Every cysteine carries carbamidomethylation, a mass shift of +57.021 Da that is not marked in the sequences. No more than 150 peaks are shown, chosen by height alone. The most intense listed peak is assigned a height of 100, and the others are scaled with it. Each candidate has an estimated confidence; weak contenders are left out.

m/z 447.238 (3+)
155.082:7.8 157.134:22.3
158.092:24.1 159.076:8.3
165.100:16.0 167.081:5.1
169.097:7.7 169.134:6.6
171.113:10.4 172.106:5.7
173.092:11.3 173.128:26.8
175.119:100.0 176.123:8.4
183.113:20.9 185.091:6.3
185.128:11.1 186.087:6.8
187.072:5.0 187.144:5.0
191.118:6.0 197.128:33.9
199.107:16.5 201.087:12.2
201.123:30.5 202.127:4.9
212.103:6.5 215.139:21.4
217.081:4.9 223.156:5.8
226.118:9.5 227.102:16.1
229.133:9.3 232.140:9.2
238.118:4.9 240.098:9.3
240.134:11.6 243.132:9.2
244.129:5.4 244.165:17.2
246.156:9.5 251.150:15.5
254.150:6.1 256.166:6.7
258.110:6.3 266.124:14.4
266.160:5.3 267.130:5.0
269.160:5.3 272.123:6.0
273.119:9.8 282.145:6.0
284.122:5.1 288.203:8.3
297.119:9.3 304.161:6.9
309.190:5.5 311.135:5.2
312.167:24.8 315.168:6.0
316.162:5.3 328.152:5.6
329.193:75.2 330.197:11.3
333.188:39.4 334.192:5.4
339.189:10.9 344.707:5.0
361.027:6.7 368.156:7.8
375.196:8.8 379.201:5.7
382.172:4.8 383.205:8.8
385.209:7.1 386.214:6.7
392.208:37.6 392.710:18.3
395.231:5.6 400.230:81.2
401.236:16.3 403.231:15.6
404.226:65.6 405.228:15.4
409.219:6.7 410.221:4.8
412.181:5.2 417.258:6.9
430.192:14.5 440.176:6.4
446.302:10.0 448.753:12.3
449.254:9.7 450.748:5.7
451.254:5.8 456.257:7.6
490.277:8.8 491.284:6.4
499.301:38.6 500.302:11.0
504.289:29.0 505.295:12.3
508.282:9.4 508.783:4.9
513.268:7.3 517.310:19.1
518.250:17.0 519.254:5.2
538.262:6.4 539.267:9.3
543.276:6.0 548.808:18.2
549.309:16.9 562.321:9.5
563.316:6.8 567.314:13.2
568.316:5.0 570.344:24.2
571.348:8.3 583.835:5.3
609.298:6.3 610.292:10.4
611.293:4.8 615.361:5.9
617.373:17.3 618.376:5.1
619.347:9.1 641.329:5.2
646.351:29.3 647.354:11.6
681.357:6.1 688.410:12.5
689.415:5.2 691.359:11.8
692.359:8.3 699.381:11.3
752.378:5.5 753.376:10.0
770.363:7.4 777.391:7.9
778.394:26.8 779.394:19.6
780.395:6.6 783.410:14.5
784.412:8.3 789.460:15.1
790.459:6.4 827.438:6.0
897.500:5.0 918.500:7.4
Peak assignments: y1 +R = 175.119; y2 +G = 232.140; y3 +P = 329.193; y3^2 = 165.100; y4 +A = 400.230; y5 +V = 499.301; y7 +EA = 699.381; y9 +GA = 827.438; b3 +AAL = 256.166; b4 +E = 385.209; b5 +Q = 513.268; b7 +GA = 641.329; b8 +E = 770.363; y1-NH3 = 158.092; y3-NH3 = 312.167; y4-NH3 = 383.205; int. APG = 226.118; int. GAE-H2O = 240.098; int. GAE = 258.110; int. AEA = 272.123; y1 13C = 176.123; y3 13C = 330.197; y4 13C = 401.236; y5 13C = 500.302
Peptide: AALEQGAEAVAPGR (0.99)
Elemental formula: C56H94N18O20
Calculated monoisotopic mass: 1338.6892 Da
Intensity explained: 27%
Cleavages seen: 10 of 13
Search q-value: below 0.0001
From protein: Amidase, hydantoinase/carbamoylase family (SPO3304, Q5LNA8)
Position in protein: 321-334
Protein's organism: Ruegeria pomeroyi
Residues whose order the peaks leave open: A1-L3, G6-A7

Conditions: The study's record names Alteromonas macleodii and Ruegeria pomeroyi DSS-3. The enzyme used for digestion was trypsin. Data acquired on Orbitrap Fusion.